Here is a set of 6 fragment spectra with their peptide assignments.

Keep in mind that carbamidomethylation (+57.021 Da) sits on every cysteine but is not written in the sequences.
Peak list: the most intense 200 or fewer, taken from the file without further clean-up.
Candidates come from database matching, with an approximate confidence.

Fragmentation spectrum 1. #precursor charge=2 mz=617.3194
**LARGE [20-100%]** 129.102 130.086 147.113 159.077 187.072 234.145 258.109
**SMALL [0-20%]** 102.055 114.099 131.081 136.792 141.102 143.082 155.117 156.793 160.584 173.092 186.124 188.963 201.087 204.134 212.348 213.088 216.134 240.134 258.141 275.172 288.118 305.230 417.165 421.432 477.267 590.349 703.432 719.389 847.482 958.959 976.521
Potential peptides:
1. DAAEKEITAASK (99%)
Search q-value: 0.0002 | Source protein: DUF2059 domain-containing protein (H16_A0790, Q0KDI4) | Position in protein: 176-187 | Residues the ladder does not order: D1-A2, T8-A10
Fragment ions:
| m/z | ion |
|---|---|
| 147.113 | y1 |
| 234.145 | y2 |
| 477.267 | y5 |
| 590.349 | y6 |
| 719.389 | y7 |
| 847.482 | y8 |
| 187.072 | b2 |
| 258.109 | b3 |
| 129.102 | y1-H2O |
| 130.086 | y1-NH3 |
| 216.134 | y2-H2O |
| 159.077 | a2 |
| 143.082 | AA internal |
| 173.092 | TA internal |
| 201.087 | AE internal |
| 102.055 | Imm-E |

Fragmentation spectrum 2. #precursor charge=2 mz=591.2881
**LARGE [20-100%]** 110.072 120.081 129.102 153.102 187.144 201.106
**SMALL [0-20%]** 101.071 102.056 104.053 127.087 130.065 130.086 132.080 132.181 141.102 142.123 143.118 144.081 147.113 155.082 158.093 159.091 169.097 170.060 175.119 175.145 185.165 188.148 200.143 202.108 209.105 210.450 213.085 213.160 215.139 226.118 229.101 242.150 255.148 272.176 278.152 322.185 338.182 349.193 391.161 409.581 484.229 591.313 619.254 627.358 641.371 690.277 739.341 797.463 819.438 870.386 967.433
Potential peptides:
1. TLPMFQDAMK (99%)
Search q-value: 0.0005 | Source protein: Small ribosomal subunit protein uS2 (rpsB, Q0KA16) | Position in protein: 45-54 | Residues the ladder does not order: T1-L2, F5-D7
Fragment ions:
| m/z | ion |
|---|---|
| 147.113 | y1 |
| 278.152 | y2 |
| 349.193 | y3 |
| 739.341 | y6 |
| 870.386 | y7 |
| 967.433 | y8 |
| 484.229 | y8++ |
| 215.139 | b2 |
| 129.102 | y1-H2O |
| 130.086 | y1-NH3 |
| 187.144 | a2 |
| 201.106 | PM-CO internal |
| 229.101 | PM internal |
| 391.161 | FQD internal |
| 619.254 | PMFQD internal |
| 101.071 | Imm-Q |
| 104.053 | Imm-M |
| 120.081 | Imm-F |
| 188.148 | a2 M+1 |
| 202.108 | PM-CO internal M+1 |

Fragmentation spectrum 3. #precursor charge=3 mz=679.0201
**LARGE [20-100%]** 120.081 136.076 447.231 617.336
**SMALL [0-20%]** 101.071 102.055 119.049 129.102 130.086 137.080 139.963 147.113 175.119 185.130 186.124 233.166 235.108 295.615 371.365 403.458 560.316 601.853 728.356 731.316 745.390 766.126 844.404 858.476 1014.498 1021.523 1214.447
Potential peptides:
1. GKTEEDALVAYLQGLGTNR (99%)
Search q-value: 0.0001 | Source protein: Cbb3-type cytochrome oxidase, monoheme subunit II (ccoO, Q0K9A7) | Position in protein: 187-205 | Residues the ladder does not order: G1-K2, T3-A7, V9-A10, G16-N18
Fragment ions:
| m/z | ion |
|---|---|
| 175.119 | y1 |
| 447.231 | y4 |
| 560.316 | y5 |
| 617.336 | y6 |
| 745.390 | y7 |
| 858.476 | y8 |
| 186.124 | b2 |
| 731.316 | b7 |
| 844.404 | b8 |
| 1014.498 | b10 |
| 728.356 | y7-NH3 |
| 185.130 | AL internal |
| 235.108 | AY internal |
| 101.071 | Imm-Q |
| 102.055 | Imm-E |
| 136.076 | Imm-Y |
| 137.080 | Imm-Y M+1 |

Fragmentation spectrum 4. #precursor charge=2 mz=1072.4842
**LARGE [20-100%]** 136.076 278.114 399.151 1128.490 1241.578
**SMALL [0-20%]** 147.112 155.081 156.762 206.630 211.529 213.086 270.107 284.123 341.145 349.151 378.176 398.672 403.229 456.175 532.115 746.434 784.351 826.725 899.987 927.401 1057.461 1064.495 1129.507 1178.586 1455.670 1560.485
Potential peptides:
1. GGYAGPDADVIAASDYM[+15.9949]ANAAK (90%)
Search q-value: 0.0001 | Source protein: Cytochrome c5 family protein (H16_A3614, Q0K5Q0) | Position in protein: 276-297 | Residues the ladder does not order: G1-Y3, G5-A8, D9-V10, A13-D15, Y16-A18, N19-A21
Fragment ions:
| m/z | ion |
|---|---|
| 147.112 | y1 |
| 403.229 | y4 |
| 784.351 | y7 |
| 1057.461 | y10 |
| 1128.490 | y11 |
| 1241.578 | y12 |
| 1455.670 | y14 |
| 278.114 | b3 |
| 349.151 | b4 |
| 1064.495 | y11-CH4SO |
| 155.081 | GP internal |
| 213.086 | PD internal |
| 270.107 | GPD internal |
| 284.123 | PDA internal |
| 341.145 | AGPD internal |
| 399.151 | PDAD internal |
| 136.076 | Imm-Y |

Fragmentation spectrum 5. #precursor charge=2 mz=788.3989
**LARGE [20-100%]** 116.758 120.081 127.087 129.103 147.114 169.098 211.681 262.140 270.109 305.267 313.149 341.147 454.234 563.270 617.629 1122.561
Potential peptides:
1. DGPALLEFAVSDVDK (90%)
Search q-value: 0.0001 | Source protein: Ribosome maturation factor RimP (rimP, Q0K9B7) | Position in protein: 129-143 | Residues the ladder does not order: D1-P3, L6-V10, S11-V13
Fragment ions:
| m/z | ion |
|---|---|
| 147.114 | y1 |
| 262.140 | y2 |
| 563.270 | y5 |
| 270.109 | b3 |
| 341.147 | b4 |
| 454.234 | b5 |
| 129.103 | y1-H2O |
| 313.149 | a4 |
| 169.098 | PA internal |
| 120.081 | Imm-F |

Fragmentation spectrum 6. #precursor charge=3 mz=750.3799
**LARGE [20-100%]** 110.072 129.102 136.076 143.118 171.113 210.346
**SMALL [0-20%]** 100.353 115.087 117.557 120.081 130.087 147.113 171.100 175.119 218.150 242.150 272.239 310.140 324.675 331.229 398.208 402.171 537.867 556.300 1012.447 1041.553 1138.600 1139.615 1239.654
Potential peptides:
1. VAAGYFTHYTPPDANELALAK (90%)
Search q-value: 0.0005 | Source protein: GTP cyclohydrolase (H16_B1597, Q0K0U2) | Position in protein: 386-406 | Residues the ladder does not order: V1-A2, G4-Y9, P12-A18
Fragment ions:
| m/z | ion |
|---|---|
| 147.113 | y1 |
| 218.150 | y2 |
| 331.229 | y3 |
| 1041.553 | y10 |
| 1138.600 | y11 |
| 1239.654 | y12 |
| 171.113 | b2 |
| 242.150 | b3 |
| 129.102 | y1-H2O |
| 130.087 | y1-NH3 |
| 143.118 | a2 |
| 310.140 | PPD internal |
| 110.072 | Imm-H |
| 120.081 | Imm-F |
| 136.076 | Imm-Y |

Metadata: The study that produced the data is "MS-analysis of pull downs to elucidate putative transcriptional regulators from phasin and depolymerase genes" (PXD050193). Material from Cupriavidus necator H16 was analysed. Protease for the digest: trypsin. Spectra were acquired on Q Exactive HF. Peaks come from MaxQuant's processed lists, in which most multiply charged fragments are given as 1+.